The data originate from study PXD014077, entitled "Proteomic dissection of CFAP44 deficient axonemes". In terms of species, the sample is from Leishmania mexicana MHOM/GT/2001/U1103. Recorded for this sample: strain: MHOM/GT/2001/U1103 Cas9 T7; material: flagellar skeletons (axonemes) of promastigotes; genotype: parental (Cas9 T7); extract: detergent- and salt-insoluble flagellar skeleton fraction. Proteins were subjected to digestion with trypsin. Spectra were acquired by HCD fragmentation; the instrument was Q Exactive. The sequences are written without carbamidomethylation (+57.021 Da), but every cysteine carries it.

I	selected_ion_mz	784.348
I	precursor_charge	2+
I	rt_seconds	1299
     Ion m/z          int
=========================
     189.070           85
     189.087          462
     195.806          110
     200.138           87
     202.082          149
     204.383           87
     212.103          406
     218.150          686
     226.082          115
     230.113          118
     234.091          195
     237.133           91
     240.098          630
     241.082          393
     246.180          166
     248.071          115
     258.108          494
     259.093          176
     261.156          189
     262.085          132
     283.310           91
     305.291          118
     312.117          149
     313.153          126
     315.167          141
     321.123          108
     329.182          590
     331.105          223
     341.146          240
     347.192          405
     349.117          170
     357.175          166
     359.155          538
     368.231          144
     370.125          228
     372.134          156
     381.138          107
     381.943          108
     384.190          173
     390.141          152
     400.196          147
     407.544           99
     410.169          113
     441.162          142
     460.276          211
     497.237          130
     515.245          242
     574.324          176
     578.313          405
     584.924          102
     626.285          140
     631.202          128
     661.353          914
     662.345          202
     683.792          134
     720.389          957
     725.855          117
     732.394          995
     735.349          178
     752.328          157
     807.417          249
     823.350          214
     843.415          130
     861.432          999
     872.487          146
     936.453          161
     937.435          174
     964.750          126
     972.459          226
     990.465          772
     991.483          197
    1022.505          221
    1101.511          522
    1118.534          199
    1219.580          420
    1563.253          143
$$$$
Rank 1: TSCTQEEASNLEAK
Certainty: high, 99%
Elemental formula: C61H102N18O28S
Matched intensity: 62%
Species: Leishmania mexicana
Neutral mass: 1566.681 Da
Order not fixed by the main ion series: T1-S2, A13-K14
Peak annotations:
218.150	y2
347.192	y3
460.276	y4
574.324	y5
661.353	y6
732.394	y7
861.432	y8
990.465	y9
1118.534	y10
1219.580	y11
189.087	b2
349.117	b3
200.138	y2-H2O
329.182	y3-H2O
843.415	y8-H2O
972.459	y9-H2O
1101.511	y10-NH3
331.105	b3-H2O
321.123	a3
202.082	int SN
212.103	int TQ-H2O
230.113	int TQ
234.091	int CT-CO
240.098	int QE-H2O
241.082	int EE-H2O
248.071	int SC
258.108	int QE
259.093	int EE
262.085	int CT
315.167	int SNL
341.146	int TQE-H2O
357.175	int NLE
359.155	int TQE